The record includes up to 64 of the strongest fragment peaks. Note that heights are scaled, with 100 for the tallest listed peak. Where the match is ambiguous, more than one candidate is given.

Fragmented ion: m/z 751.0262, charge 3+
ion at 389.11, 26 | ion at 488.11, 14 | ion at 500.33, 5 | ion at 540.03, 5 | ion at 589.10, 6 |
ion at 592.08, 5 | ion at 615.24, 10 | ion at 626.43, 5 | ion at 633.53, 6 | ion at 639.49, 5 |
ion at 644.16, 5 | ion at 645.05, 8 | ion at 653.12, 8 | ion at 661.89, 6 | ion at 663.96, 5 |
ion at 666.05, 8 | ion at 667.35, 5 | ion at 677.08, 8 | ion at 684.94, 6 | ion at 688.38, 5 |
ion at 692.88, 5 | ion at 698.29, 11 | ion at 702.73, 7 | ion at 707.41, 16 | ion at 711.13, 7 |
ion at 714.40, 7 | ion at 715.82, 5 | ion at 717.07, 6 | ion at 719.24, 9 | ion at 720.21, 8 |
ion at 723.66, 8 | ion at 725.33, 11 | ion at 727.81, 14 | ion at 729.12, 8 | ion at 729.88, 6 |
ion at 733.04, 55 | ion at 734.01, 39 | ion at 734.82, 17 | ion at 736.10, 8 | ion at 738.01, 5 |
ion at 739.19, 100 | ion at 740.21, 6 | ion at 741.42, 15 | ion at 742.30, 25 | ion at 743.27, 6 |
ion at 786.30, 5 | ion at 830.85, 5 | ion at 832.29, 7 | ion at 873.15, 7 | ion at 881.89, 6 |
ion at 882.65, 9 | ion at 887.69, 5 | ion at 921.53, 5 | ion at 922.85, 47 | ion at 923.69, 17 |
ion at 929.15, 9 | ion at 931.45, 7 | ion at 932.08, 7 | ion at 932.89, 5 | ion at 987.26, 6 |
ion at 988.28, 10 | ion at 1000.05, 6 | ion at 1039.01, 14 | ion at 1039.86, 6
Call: QVANSTNDVAGDGTTC[Carbamidomethyl]ATVLTR
ID confidence: 90%
Modifications: carbamidomethylation on C16
Chemical formula: C89H151N29O37S
Explained intensity: 23%
Bonds covered: 6 of 21
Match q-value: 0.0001
Measured neutral mass: 2250.057 Da
Stretches of unproven order: Q1-V9, A10-G13, T14-T18
Peaks accounted for: 389.11 (y_3); 488.11 (y_4); 615.24 (b_13++); 661.89 (y_13++); 698.29 (b_7-NH3); 707.41 (b_15-H2O++); 882.65 (b_18++); 922.85 (b_19-H2O++); 929.15 (b_9); 988.28 (b_20++); 1039.01 (b_21++)

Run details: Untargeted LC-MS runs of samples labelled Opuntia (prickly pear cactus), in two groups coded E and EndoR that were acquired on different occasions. Cleavage enzyme: trypsin. Fragmentation: CID. Fragment m/z values are accurate only to about 0.5.